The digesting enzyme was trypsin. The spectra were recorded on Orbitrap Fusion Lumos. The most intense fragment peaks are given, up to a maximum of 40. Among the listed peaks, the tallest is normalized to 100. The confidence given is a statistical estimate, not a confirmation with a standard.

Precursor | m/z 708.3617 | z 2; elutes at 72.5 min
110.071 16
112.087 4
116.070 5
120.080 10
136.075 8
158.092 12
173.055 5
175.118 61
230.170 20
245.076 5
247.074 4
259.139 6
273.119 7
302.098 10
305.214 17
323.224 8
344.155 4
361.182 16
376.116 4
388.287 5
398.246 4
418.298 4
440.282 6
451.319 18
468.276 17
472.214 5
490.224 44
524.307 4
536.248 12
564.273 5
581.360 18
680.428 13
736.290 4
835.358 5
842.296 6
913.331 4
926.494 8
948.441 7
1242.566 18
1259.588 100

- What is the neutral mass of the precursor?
  Mass (neutral) 1414.709 Da, computed as (m/z − 1.00728) × 2.

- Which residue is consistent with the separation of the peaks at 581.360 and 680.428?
  The peaks are 99.068 apart, matching valine (V) with residue mass 99.068.

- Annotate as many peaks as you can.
  - y1, 175.118
- y4, 490.224
- b2, 581.360
- cleaved tag, 305.214
- b1, 468.276
- y3, 361.182
- b3, 680.428
- y1-NH3, 158.092
- b5, 926.494
- imm Y, 136.075
- y2-NH3, 273.119
- y8, 948.441
- a1, 440.282
- y4-H2O, 472.214
- y7, 835.358
- int(DE), 245.076
- imm R-NH3, 112.087
- y3-NH3, 344.155
- int(MD), 247.074
- y6, 736.290
- int(MDE), 376.116

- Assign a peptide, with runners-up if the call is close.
  (tmtpro)-YLVMDEADR
Certainty: 0.99

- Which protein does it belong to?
  Probable ATP-dependent RNA helicase DDX47 (Ddx47, Q9CWX9), residues 170 to 178.